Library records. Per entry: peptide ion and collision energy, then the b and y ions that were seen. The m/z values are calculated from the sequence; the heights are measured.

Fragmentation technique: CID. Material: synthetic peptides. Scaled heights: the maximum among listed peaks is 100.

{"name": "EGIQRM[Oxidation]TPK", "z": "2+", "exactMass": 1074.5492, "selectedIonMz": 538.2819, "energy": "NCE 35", "ms2": [[187.071, 2, "b2"], [244.166, 23, "y2"], [300.155, 1, "b3"], [345.213, 6, "y3"], [388.708, 7, "y6++"], [416.703, 16, "b7++"], [428.214, 1, "b4"], [445.250, 9, "y7++"], [465.229, 8, "b8++"], [473.761, 100, "y8++"], [492.249, 14, "y4"], [584.315, 4, "b5"], [648.350, 7, "y5"], [731.350, 4, "b6"], [776.408, 12, "y6"], [832.398, 34, "b7"], [889.492, 1, "y7"], [929.451, 6, "b8"]]}

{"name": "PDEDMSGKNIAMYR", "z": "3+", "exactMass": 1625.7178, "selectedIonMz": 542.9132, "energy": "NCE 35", "ms2": [[175.119, 10, "y1"], [213.087, 14, "b2"], [235.115, 18, "y3++"], [270.634, 2, "y4++"], [327.176, 1, "y5++"], [338.182, 10, "y2"], [342.130, 12, "b3"], [384.197, 5, "y6++"], [430.676, 7, "b8++"], [448.245, 7, "y7++"], [457.157, 42, "b4"], [469.223, 37, "y3"], [487.698, 21, "b9++"], [520.271, 15, "y9++"], [540.260, 3, "y4"], [579.758, 5, "b11++"], [585.792, 60, "y10++"], [588.197, 19, "b5"], [643.305, 33, "y11++"], [645.279, 13, "b12++"], [653.344, 40, "y5"], [675.229, 14, "b6"], [707.826, 82, "y12++"], [732.250, 7, "b7"], [765.340, 100, "y13++"], [767.387, 43, "y6"], [860.345, 24, "b8"], [895.482, 2, "y7"], [952.503, 3, "y8"], [974.388, 4, "b9"], [1039.535, 1, "y9"], [1087.472, 1, "b10"]]}

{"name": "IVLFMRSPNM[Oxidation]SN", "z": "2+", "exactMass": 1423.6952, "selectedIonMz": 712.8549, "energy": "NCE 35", "ms2": [[213.160, 6, "b2"], [220.093, 3, "y2"], [326.244, 14, "b3"], [367.128, 4, "y3"], [411.182, 2, "y7++"], [424.247, 1, "b7++"], [473.312, 9, "b4"], [476.702, 3, "y8++"], [481.171, 4, "y4"], [550.237, 14, "y9++"], [578.224, 58, "y5"], [603.312, 36, "b10++"], [604.353, 15, "b5"], [606.779, 64, "y10++"], [646.828, 100, "b11++"], [656.313, 31, "y11++"], [665.256, 53, "y6"], [760.454, 54, "b6"], [821.357, 43, "y7"], [847.486, 69, "b7"], [944.539, 3, "b8"], [952.398, 50, "y8"], [1058.582, 9, "b9"], [1099.466, 37, "y9"], [1205.617, 15, "b10"], [1212.550, 23, "y10"], [1292.649, 2, "b11"], [1311.618, 1, "y11"]]}

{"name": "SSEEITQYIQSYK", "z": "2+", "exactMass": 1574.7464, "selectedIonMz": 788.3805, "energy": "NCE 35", "ms2": [[304.114, 1, "b3"], [310.176, 9, "y2"], [397.208, 36, "y3"], [401.211, 1, "y6++"], [433.157, 16, "b4"], [465.240, 1, "y7++"], [515.764, 1, "y8++"], [525.267, 47, "y4"], [546.241, 28, "b5"], [572.306, 1, "y9++"], [636.827, 1, "y10++"], [638.351, 36, "y5"], [647.288, 13, "b6"], [701.348, 8, "y11++"], [775.347, 22, "b7"], [801.414, 55, "y6"], [929.473, 34, "y7"], [938.410, 25, "b8"], [1030.520, 100, "y8"], [1051.494, 37, "b9"], [1143.604, 21, "y9"], [1179.553, 32, "b10"], [1266.585, 8, "b11"], [1272.647, 10, "y10"], [1401.690, 1, "y11"], [1429.648, 18, "b12"]]}

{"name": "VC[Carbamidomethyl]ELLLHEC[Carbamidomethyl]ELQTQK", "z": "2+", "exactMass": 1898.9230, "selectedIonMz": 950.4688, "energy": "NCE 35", "ms2": [[275.171, 1, "y2"], [376.219, 9, "y3"], [389.149, 6, "b3"], [433.234, 1, "b7++"], [502.233, 9, "b4"], [504.278, 6, "y4"], [518.242, 1, "y8++"], [577.770, 1, "b9++"], [615.317, 10, "b5"], [617.362, 12, "y5"], [642.292, 2, "b10++"], [643.314, 3, "y10++"], [698.834, 2, "b11++"], [728.401, 11, "b6"], [746.404, 6, "y6"], [756.398, 12, "y12++"], [762.863, 4, "b12++"], [813.387, 4, "b13++"], [820.919, 7, "y13++"], [865.460, 22, "b7"], [877.416, 7, "b14++"], [900.935, 10, "y14++"], [906.435, 26, "y7"], [994.503, 16, "b8"], [1035.478, 40, "y8"], [1154.533, 14, "b9"], [1172.536, 100, "y9"], [1283.576, 21, "b10"], [1285.620, 55, "y10"], [1396.660, 26, "b11"], [1398.705, 18, "y11"], [1511.789, 3, "y12"], [1524.719, 24, "b12"], [1625.766, 6, "b13"], [1640.831, 3, "y13"], [1753.825, 3, "b14"], [1800.862, 1, "y14"]]}

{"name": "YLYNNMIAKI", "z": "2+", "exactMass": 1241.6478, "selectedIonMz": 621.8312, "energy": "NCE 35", "ms2": [[260.197, 13, "y2"], [277.155, 20, "b2"], [288.183, 1, "y5++"], [331.234, 15, "y3"], [345.204, 1, "y6++"], [402.226, 1, "y7++"], [440.218, 5, "b3"], [444.318, 10, "y4"], [483.758, 8, "y8++"], [540.299, 3, "y9++"], [554.261, 5, "b4"], [556.284, 21, "b9++"], [575.359, 5, "y5"], [668.304, 3, "b5"], [689.401, 9, "y6"], [799.344, 6, "b6"], [803.444, 17, "y7"], [912.428, 11, "b7"], [966.508, 100, "y8"], [983.466, 25, "b8"], [1079.592, 2, "y9"], [1111.560, 6, "b9"]]}

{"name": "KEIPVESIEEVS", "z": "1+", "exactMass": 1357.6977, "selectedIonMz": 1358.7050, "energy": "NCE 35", "ms2": [[463.203, 1, "y4"], [468.282, 1, "b4"], [567.350, 2, "b5"], [576.288, 1, "y5"], [663.320, 1, "y6"], [696.393, 8, "b6"], [783.425, 4, "b7"], [792.362, 1, "y7"], [891.431, 1, "y8"], [896.509, 12, "b8"], [988.483, 6, "y9"], [1025.551, 13, "b9"], [1101.567, 3, "y10"], [1154.594, 27, "b10"], [1230.610, 1, "y11"], [1253.662, 100, "b11"]]}

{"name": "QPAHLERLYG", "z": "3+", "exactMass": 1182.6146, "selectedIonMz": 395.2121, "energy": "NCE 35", "ms2": [[226.119, 1, "b2"], [239.103, 15, "y2"], [274.153, 1, "b5++"], [297.156, 1, "b3"], [319.169, 1, "y5++"], [338.674, 4, "b6++"], [352.187, 3, "y3"], [375.711, 51, "y6++"], [434.215, 1, "b4"], [444.240, 20, "y7++"], [473.267, 1, "b8++"], [479.759, 18, "y8++"], [508.288, 17, "y4"], [528.285, 2, "y9++"], [547.299, 100, "b5"], [554.799, 1, "b9++"], [637.330, 14, "y5"], [676.341, 1, "b6"], [750.414, 8, "y6"]]}

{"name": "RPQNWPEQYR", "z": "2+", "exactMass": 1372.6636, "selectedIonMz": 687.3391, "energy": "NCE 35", "ms2": [[254.161, 8, "b2"], [338.182, 6, "y2"], [346.672, 1, "y5++"], [382.220, 6, "b3"], [390.201, 2, "b6++"], [454.722, 3, "b7++"], [466.241, 88, "y3"], [496.263, 27, "b4"], [518.752, 5, "b8++"], [560.762, 1, "y8++"], [595.283, 4, "y4"], [600.283, 4, "b9++"], [609.289, 18, "y9++"], [682.342, 15, "b5"], [692.336, 19, "y5"], [779.395, 6, "b6"], [878.416, 27, "y6"], [908.437, 100, "b7"], [992.458, 20, "y7"], [1036.496, 42, "b8"], [1120.517, 12, "y8"], [1199.559, 34, "b9"], [1217.570, 60, "y9"]]}

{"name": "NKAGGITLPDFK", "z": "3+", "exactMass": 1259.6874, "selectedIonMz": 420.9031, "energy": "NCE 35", "ms2": [[147.113, 1, "y1"], [186.106, 1, "b4++"], [205.108, 1, "y3++"], [214.616, 1, "b5++"], [243.145, 5, "b2"], [253.634, 17, "y4++"], [271.158, 5, "b6++"], [294.181, 19, "y2"], [310.176, 11, "y5++"], [314.182, 1, "b3"], [321.682, 18, "b7++"], [360.700, 36, "y6++"], [371.204, 1, "b4"], [378.224, 28, "b8++"], [409.208, 9, "y3"], [417.242, 1, "y7++"], [426.751, 1, "b9++"], [428.225, 4, "b5"], [445.753, 1, "y8++"], [474.263, 1, "y9++"], [484.264, 6, "b10++"], [506.261, 100, "y4"], [509.782, 4, "y10++"], [541.309, 23, "b6"], [557.798, 3, "b11++"], [573.830, 3, "y11++"], [619.345, 14, "y5"], [642.357, 15, "b7"], [720.393, 13, "y6"], [755.441, 6, "b8"], [833.477, 1, "y7"], [852.494, 1, "b9"], [890.498, 1, "y8"], [967.521, 1, "b10"]]}